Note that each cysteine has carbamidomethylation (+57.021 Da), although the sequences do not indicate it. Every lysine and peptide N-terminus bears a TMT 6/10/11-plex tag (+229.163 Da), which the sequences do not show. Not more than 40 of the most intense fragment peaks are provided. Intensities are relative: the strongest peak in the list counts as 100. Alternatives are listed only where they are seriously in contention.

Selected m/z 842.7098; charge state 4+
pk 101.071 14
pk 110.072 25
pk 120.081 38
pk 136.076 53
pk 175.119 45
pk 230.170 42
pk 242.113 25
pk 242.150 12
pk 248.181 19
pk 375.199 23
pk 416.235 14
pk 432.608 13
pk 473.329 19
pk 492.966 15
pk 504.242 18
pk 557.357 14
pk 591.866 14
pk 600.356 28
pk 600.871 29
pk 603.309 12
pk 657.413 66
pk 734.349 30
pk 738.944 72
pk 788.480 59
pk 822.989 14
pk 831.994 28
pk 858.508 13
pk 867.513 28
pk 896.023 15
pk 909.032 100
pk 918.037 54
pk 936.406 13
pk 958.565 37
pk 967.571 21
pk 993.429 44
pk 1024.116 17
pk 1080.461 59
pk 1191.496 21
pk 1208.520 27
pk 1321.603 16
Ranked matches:
1. ADALVGKSIYVSATVILQSGSDMVEAER	99%
Formula: C141[13C]8H249N35[15N]2O48S
Intensity explained: 86%
Backbone bonds with an ion: 21 of 27
Protein match: Complement C3 (C3, Q2UVX4)
Protein positions: 315-342
Protein's organism: Bos taurus
Neutral mass: 3366.810 Da
Assignments: 175.119 = y1; 375.199 = y3; 504.242 = y4; 603.309 = y5; 734.349 = y6; 936.406 = y8; 993.429 = y9; 1080.461 = y10; 1208.520 = y11; 1321.603 = y12; 416.235 = b2; 600.356 = b4; 557.357 = b7++; 600.871 = b8++; 657.413 = b9++; 738.944 = b10++; 788.480 = b11++; 831.994 = b12++; 867.513 = b13++; 918.037 = b14++; 967.571 = b15++; 1024.116 = b16++; 1191.496 = y11-NH3; 591.866 = b8-H2O++; 822.989 = b12-H2O++; 858.508 = b13-H2O++; 909.032 = b14-H2O++; 958.565 = b15-H2O++; 242.150 = internal LQ; 101.071 = Imm-Q; 136.076 = Imm-Y; 230.170 = whole tag

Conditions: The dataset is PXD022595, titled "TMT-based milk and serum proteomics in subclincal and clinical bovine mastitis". The sample was prepared from Bos taurus. Experimental condition: material: serum. The protease here was trypsin. MS used: Q Exactive.